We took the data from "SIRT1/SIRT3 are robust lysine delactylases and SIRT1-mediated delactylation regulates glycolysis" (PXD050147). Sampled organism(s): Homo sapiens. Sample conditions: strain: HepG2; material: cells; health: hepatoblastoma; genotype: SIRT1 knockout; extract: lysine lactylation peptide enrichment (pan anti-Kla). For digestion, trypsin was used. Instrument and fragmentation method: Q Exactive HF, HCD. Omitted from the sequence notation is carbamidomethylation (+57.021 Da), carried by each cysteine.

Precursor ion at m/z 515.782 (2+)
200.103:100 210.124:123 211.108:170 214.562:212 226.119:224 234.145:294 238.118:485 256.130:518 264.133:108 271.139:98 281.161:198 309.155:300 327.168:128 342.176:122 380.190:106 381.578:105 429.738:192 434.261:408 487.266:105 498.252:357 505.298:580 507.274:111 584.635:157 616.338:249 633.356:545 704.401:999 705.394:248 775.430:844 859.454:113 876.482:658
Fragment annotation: {"234.145": "y2", "434.261": "y3", "505.298": "y4", "633.356": "y5", "704.401": "y6", "775.430": "y7", "876.482": "y8", "487.266": "y9^2+", "256.130": "b3", "327.168": "b4", "616.338": "y5-NH3", "859.454": "y8-NH3", "429.738": "y8-H2O^2+", "238.118": "b3-H2O", "309.155": "b4-H2O", "380.190": "b5-H2O", "507.274": "prec-NH3^2+", "200.103": "internal-AQ", "271.139": "internal-AAQ", "342.176": "internal-AAQA"}
Leading candidate: GPTAAQAK[+72.0211]SK
Confidence in the match: 75%